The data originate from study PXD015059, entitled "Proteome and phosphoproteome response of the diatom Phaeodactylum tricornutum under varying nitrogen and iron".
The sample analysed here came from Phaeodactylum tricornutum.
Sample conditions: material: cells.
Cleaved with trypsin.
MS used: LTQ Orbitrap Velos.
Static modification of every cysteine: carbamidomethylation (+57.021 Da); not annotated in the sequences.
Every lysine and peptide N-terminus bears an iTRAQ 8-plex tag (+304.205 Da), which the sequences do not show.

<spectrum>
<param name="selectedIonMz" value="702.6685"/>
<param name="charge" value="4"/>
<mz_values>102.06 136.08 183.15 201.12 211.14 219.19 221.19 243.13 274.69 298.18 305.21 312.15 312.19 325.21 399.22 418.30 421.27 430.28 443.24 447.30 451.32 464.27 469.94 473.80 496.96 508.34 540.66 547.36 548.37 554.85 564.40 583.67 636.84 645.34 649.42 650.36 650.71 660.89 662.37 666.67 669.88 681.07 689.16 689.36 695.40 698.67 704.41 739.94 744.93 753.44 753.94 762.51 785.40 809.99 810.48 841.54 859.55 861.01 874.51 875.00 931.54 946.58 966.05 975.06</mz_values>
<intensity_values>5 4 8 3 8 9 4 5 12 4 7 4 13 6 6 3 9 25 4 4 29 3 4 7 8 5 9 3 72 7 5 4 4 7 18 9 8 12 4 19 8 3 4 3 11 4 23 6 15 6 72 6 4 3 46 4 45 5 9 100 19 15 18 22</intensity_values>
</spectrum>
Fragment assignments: y1 +K = 451.32; y2 +P = 548.37; y2 2+ = 274.69; y3 +T = 649.42; y3 2+ = 325.21; y5 +PL = 859.55; y5 2+ = 430.28; y6 +S = 946.58; y6 2+ = 473.80; b3 2+ +KGV = 447.30; b5 2+ +NT = 554.85; b7 2+ +PD = 660.89; b8 2+ +S = 704.41; b9 2+ +V = 753.94; b10 2+ +L = 810.48; b11 2+ +E = 875.00; b12 2+ +I = 931.54; b13 2+ +S = 975.06; y5-H2O = 841.54; y5-H2O 2+ = 421.27; b8-H2O 2+ = 695.40; b9-H2O 2+ = 744.93; b13-H2O 2+ = 966.05; int(PL-CO) = 183.15; int(PL) = 211.14; int(LE) = 243.13; int(ISP) = 298.18; int(PLT) = 312.19; int(SPLT) = 399.22; imm E = 102.06
Interpretation: KGVNTPDSVLEISPLTPK (near certain, 99%)
Chemical formula: C105[13C]21H215N30[15N]3O37
Calculated monoisotopic mass: 2806.6572 Da
Precursor error: -4.4 ppm
Precursor neutral mass: 2806.645 Da
Residues whose order the peaks leave open: K1-V3, N4-T5, P6-D7, P14-L15